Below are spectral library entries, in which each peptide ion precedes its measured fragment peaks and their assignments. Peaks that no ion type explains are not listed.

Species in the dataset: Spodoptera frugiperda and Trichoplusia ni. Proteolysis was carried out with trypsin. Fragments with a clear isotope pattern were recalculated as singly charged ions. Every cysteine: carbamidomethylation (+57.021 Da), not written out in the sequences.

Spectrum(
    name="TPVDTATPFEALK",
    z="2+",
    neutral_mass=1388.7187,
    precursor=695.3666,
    masses=[120.081,129.102,130.086,147.113,169.134,171.113,197.129,199.108,217.133,245.128,260.197,280.166,298.175,312.156,331.234,374.171,395.192,413.203,445.209,460.277,558.291,567.280,668.320,704.398,805.446,876.482,977.531,1074.546,1092.557,1191.626],
    heights=[20,50,35,60,84,97,87,81,12,21,18,16,28,61,30,43,12,35,48,17,16,14,12,100,37,32,40,17,90,36],
    annotation=["F immonium","y1-H2O","y1-NH3","y1","internal PV-CO","a2","internal PV","b2","internal PF-CO","internal PF","y2","b3-H2O","b3","internal PVD","y3","internal PFE","b4-H2O","b4","internal PFEA","y4","internal PFEAL","b6-H2O","b7-H2O","y6","y7","y8","y9","y10-H2O","y10","y11"]
)
Certainty: 0.99

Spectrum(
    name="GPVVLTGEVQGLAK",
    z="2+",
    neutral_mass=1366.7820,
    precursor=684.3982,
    masses=[127.087,129.102,130.086,147.113,155.081,169.134,185.165,187.072,197.128,200.139,213.160,215.139,218.150,226.155,228.134,236.139,254.150,286.139,288.119,296.196,299.172,325.223,331.234,353.219,387.187,388.256,438.308,466.304,499.288,516.314,615.383,744.425,801.446,884.479,902.493,997.567,1015.578,1114.646,1213.715],
    heights=[44,8,3,8,100,25,6,3,12,3,4,3,12,34,5,7,94,4,8,7,5,36,5,21,5,28,11,5,11,16,14,5,31,3,49,5,41,20,4],
    annotation=["a2","y1-H2O","y1-NH3","y1","b2","internal PV-CO","internal VL-CO","internal GE","internal PV","y2-H2O","internal VL","internal LT","y2","a3","internal VQ","b3-H2O","b3","internal GEV","internal TGE","internal PVV","internal QGL","a4","y3","b4","internal TGEV","y4","a5","b5","y5-NH3","y5","y6","y7","y8","y9-H2O","y9","y10-H2O","y10","y11","y12"]
)
Certainty: 0.99

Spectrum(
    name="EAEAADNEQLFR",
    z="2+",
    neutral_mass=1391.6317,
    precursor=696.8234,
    masses=[115.087,120.081,143.082,158.092,173.092,175.119,183.077,201.087,272.122,312.119,322.187,330.129,383.155,435.271,546.305,563.327,692.374,806.414,904.417,921.442,975.457,992.479,1063.517,1174.543,1192.560],
    heights=[5,7,6,5,56,68,58,100,13,49,26,15,19,17,9,27,16,45,7,54,7,58,44,6,14],
    annotation=["internal AA-CO","F immonium","internal AA","y1-NH3","a2","y1","b2-H2O","b2","internal AEA","b3-H2O","y2","b3","b4-H2O","y3","y4-NH3","y4","y5","y6","y7-NH3","y7","y8-NH3","y8","y9","y10-H2O","y10"]
)
Certainty: 0.99